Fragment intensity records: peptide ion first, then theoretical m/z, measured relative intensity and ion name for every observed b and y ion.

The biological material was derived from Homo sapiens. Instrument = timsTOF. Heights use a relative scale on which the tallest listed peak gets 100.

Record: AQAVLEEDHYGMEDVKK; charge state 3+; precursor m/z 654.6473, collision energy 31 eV
370.208 60 b4
374.276 38 y3
483.293 34 b5
553.769 66 y9^2
611.282 65 y10^2
612.335 34 b6
740.325 46 y12^2
749.386 57 y6
796.867 52 y13^2
806.408 39 y7
846.401 90 y14^2
881.919 100 y15^2
945.949 51 y16^2
969.471 18 y8
1221.557 6 y10
1350.599 7 y11

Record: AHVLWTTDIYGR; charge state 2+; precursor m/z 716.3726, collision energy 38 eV
209.103 82 b2
421.256 100 b4
508.288 57 y4
623.315 70 y5
825.410 82 y7
1011.489 58 y8
1124.573 11 y9
1223.642 24 y10

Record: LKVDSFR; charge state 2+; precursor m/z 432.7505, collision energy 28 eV
175.119 11 y1
242.186 2 b2
341.255 14 b3
409.219 40 y3
524.246 23 y4
623.315 100 y5
690.382 4 b6
751.410 23 y6

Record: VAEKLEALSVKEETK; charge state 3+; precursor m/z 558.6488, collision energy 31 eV
248.160 100 y2
300.155 17 b3
367.208 31 y6^2
371.211 21 b7^2
377.203 17 y3
410.724 31 y7^2
427.753 47 b8^2
428.250 22 b4
502.785 24 y9^2
506.246 32 y4
541.334 35 b5
567.306 39 y10^2
623.848 36 y11^2
634.341 70 y5
670.377 20 b6
687.896 40 y12^2
713.893 25 b13^2
733.409 36 y6
741.414 30 b7
752.417 50 y13^2
787.935 39 y14^2
820.441 34 y7
854.498 24 b8
933.525 36 y8
941.530 23 b9
1004.562 20 y9
1133.605 28 y10

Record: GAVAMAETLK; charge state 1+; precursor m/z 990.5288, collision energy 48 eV
361.245 83 y3
430.212 62 b5
490.287 100 y4
561.324 53 y5
630.292 69 b7
731.339 70 b8
763.402 99 y7
844.423 40 b9
862.470 71 y8

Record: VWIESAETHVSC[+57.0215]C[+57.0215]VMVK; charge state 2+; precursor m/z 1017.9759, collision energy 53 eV
377.222 51 y3
528.282 22 b4
796.351 24 y6
815.393 100 b7
883.383 87 y7
916.441 53 b8
982.452 41 y8
1220.558 72 y10

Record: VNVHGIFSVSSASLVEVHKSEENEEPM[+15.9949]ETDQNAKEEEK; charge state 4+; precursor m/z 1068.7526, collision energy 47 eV
405.198 53 y3
450.246 97 b4
507.267 32 b5
520.780 100 b10^2
596.278 83 y10^2
599.814 67 b12^2
620.352 86 b6
643.330 32 b13^2
782.843 43 y13^2
847.416 43 y7
854.452 9 b8
1090.501 54 y9
1168.598 16 b22^2
1274.043 58 y21^2
1320.591 39 y11
1354.662 32 b25^2